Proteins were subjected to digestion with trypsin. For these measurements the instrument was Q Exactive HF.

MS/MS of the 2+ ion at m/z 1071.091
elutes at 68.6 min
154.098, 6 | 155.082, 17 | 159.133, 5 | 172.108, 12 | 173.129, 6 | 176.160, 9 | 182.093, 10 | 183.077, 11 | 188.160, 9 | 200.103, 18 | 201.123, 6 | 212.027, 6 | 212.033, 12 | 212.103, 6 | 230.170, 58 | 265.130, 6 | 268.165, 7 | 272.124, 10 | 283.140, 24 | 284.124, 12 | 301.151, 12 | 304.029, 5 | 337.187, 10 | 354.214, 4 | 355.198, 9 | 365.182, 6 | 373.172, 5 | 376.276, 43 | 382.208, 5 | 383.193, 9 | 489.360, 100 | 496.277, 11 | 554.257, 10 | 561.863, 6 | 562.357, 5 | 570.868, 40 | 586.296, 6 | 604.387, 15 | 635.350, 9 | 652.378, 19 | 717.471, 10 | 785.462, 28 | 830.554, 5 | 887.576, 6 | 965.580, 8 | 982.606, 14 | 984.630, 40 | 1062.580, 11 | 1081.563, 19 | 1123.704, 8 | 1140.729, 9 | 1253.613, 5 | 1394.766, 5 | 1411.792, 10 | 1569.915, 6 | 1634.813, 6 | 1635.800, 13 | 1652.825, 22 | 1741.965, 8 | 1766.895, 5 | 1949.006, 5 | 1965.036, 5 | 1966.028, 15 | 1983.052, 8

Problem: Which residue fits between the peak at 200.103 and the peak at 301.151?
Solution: That is a gap of 101.048, so it matches threonine (T) (residue mass 101.048).

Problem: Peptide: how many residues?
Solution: The peptide has 18 residues.

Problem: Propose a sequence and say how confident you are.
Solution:
1. QATVGDVNTDRPGLLDLK[TMT6plex] - 99%

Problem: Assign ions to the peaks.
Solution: 376.28 is y1 | 489.36 is y2 | 604.39 is y3 | 717.47 is y4 | 830.55 is y5 | 887.58 is y6 | 984.63 is y7 | 1140.73 is y8 | 1569.92 is y12 | 785.46 is y12²⁺ | 1741.97 is y14 | 200.10 is b2 | 301.15 is b3 | 1652.83 is b16 | 1123.70 is y8-NH3 | 182.09 is b2-H2O | 183.08 is b2-NH3 | 283.14 is b3-H2O | 284.12 is b3-NH3 | 382.21 is b4-H2O | 383.19 is b4-NH3 | 554.26 is b6-H2O | 1634.81 is b16-H2O | 1635.80 is b16-NH3 | 172.11 is a2 | 1062.58 is prec-NH3²⁺ | 155.08 is int(PG) | 173.13 is int(TV-CO) | 201.12 is int(TV) | 268.17 is int(PGL) | 272.12 is int(VGD) | 373.17 is int(TVGD) | 496.28 is int(PGLLD) | 230.17 is cleaved tag

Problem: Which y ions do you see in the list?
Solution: y1, y2, y3, y4, y5, y6, y7, y8, y12 and y14.

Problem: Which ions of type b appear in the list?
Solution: b2, b3 and b16.

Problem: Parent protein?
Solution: Acyl-CoA-binding protein (Dbi, P31786), residues 34 to 51.

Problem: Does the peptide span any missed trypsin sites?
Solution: The peptide contains none.